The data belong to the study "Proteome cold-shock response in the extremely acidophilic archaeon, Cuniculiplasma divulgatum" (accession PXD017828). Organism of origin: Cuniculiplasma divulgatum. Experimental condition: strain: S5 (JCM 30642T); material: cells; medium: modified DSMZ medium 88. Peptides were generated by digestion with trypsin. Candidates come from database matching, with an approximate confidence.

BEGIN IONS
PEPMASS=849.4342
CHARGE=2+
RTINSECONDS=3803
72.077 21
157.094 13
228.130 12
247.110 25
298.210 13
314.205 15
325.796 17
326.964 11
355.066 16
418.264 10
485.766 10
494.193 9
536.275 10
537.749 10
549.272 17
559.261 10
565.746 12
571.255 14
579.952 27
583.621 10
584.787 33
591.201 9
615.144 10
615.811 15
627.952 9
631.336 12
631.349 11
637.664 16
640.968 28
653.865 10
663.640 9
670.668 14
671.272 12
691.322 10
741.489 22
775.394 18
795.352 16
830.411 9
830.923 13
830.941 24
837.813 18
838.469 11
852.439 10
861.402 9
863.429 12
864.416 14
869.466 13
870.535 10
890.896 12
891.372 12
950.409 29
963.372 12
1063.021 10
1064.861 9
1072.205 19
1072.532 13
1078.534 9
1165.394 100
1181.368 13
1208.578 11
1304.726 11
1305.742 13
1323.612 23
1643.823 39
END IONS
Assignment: EYTPQQISSYILQK
Assignment confidence: low, 60%
Peak identities: 838.469 y7, 1304.726 y11